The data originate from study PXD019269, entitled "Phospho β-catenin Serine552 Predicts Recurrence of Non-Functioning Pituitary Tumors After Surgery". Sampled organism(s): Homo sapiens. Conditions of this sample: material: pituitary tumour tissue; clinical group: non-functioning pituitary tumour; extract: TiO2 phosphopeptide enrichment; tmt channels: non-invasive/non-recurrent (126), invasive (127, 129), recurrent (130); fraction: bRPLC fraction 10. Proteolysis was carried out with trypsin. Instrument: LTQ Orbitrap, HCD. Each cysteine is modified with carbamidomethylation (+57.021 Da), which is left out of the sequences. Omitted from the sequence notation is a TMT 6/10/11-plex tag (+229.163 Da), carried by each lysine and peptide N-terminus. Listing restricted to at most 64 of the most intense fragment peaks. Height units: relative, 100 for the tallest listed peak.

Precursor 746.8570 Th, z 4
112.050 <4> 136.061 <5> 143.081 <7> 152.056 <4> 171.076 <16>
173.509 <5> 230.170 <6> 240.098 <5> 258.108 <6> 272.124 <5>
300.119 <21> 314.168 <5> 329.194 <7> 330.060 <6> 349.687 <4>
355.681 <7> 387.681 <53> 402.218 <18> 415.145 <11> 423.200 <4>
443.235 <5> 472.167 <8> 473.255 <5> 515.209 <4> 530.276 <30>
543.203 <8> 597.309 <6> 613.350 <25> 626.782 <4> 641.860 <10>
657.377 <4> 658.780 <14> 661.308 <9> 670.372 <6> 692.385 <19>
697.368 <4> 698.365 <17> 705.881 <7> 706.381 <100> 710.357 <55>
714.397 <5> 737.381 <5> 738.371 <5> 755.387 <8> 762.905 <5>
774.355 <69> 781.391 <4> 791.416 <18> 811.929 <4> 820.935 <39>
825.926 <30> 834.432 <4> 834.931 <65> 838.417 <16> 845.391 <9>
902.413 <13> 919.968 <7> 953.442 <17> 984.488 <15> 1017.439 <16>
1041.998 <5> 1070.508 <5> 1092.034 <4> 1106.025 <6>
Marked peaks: 329.19 is y3 +GPR, 402.22 is b2 +GD, 473.26 is b3 +A, 530.28 is b4 +G, 698.37 is b6 +PA, 755.39 is b7 +G, 737.38 is b7-H2O, 834.43 is b8-H2O, 670.37 is a6, 230.17 is tag ion
Candidate: GDAGPAGPKGEPGS[Phospho]PGENGAPGQMGPR via the M+1 peak
Estimated probability: 35%
Other possibilities: GDAGPAGPKGEPGS[Phospho]PGEN[Deamidated]GAPGQMGPR (20%)
A deamidated peptide is hard to tell from a heavier isotope of the unmodified one.
Measured neutral mass: 2983.399 Da (M+1 peak)